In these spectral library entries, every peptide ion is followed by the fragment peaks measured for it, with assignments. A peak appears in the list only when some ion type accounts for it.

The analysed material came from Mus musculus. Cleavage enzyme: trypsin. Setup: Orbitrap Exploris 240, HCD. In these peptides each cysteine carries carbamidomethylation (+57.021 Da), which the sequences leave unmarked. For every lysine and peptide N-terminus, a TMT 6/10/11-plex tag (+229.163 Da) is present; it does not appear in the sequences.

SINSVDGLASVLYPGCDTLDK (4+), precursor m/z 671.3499
133.041	8% "C(cam) immonium";
136.074	14% "Y immonium";
155.079	6% "internal-PG";
159.110	7% "internal-SV-CO";
187.105	10% "internal-SV";
230.166	13% "whole tag";
240.131	10% "internal-ASV-H2O";
258.141	6% "internal-ASV";
300.186	9% "internal-SVL";
315.107	17% "internal-PGC";
376.270	56% "y1";
430.132	25% "internal-PGCD";
430.279	9% "b2";
491.295	73% "y2";
544.320	21% "b3";
558.772	5% "y8-H2O^2+";
567.778	22% "y8^2+";
603.357	7% "a4";
604.378	33% "y3";
613.340	16% "b4-H2O";
631.351	52% "b4";
705.421	26% "y4";
730.417	18% "b5";
820.447	13% "y5";
845.442	26% "b6";
902.462	100% "b7";
987.550	5% "a8";
1015.544	11% "b8";
1037.497	13% "y7";
1134.547	20% "y8";
1155.599	15% "b10-H2O"
Confidence in the match: secure

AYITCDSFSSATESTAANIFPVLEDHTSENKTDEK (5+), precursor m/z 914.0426
120.079	92% "F immonium";
133.041	9% "C(cam) immonium";
186.084	20% "internal-AN";
230.166	21% "whole tag";
231.094	10% "internal-TE";
257.120	10% "internal-AAN";
376.269	13% "y1";
464.263	16% "b2";
505.310	25% "y2";
577.345	55% "b3";
678.391	46% "b4";
734.042	26% "y15^3+";
755.398	9% "y9^2+";
783.064	21% "y16^3+";
823.927	46% "y10^2+";
838.420	14% "b5";
881.440	14% "y11^2+";
881.940	18% "y11^2+ isotope";
945.959	18% "y12^2+";
953.443	47% "b6";
1002.499	21% "y13^2+";
1022.462	40% "b7-H2O";
1040.474	52% "b7";
1052.034	11% "y14^2+";
1091.557	11% "y15-H2O^2+";
1100.559	100% "y15^2+";
1174.091	37% "y16^2+";
1187.536	14% "b8";
1274.577	11% "b9";
1408.744	10% "y8"
Confidence in the match: secure

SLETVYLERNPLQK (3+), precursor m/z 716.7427
136.074	45% "Y immonium";
230.166	100% "whole tag";
243.130	10% "internal-LE";
289.203	10% "a1";
317.197	27% "b1";
376.270	45% "y1";
430.279	14% "b2";
487.300	11% "y2-NH3";
492.803	15% "y6^2+";
504.327	38% "y2";
559.320	39% "b3";
617.409	16% "y3";
642.355	10% "b4-H2O";
660.366	46% "b4";
714.459	72% "y4";
731.437	11% "a5";
741.423	12% "b5-H2O";
759.432	64% "b5";
795.451	12% "y11^2+";
828.501	22% "y5";
859.972	9% "y12^2+";
860.472	11% "y12^2+ isotope";
922.493	42% "b6";
1035.575	16% "b7";
1164.613	12% "b8"
Confidence in the match: secure